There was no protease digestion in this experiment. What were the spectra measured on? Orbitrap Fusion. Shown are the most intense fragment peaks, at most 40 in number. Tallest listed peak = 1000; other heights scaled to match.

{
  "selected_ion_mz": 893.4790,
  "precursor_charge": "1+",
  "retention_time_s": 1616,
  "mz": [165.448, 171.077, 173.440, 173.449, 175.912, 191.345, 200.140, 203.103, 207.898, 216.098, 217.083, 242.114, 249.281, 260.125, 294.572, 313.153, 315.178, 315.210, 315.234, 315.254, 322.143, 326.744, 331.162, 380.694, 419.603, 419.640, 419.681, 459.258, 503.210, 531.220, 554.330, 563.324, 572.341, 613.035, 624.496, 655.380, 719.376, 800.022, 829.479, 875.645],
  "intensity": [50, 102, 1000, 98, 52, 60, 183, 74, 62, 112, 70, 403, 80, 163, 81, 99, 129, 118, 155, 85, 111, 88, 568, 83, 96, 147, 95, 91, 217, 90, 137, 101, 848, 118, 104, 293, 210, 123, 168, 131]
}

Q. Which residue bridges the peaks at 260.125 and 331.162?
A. Taking the difference yields 71.037, in agreement with alanine (A), residue mass 71.037.

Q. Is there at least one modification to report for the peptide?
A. Yes. What should be reported: oxidation on M7.

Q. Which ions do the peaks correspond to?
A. 322.143 is y3 +M[+15.9949]GV; 563.324 is y5 +KI; 260.125 is b3 +STA; 331.162 is b4 +A; 459.258 is b5 +K; 572.341 is b6 +I; 719.376 is b7 +M[+15.9949]; 313.153 is b4-18; 554.330 is b6-18; 655.380 is b7-64; 829.479 is p-64

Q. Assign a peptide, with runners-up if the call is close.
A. STAAKIM[+15.9949]GV
Estimated probability: 99%

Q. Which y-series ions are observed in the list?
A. y3 and y5.

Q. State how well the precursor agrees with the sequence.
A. From the calculated m/z, 893.4761, an error of +3.3 ppm follows.

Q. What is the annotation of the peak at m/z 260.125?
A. Assignment for m/z 260.125: b3, i.e. the first 3 residues (STA), charge 1+.

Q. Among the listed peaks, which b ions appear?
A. b3, b4, b5, b6 and b7.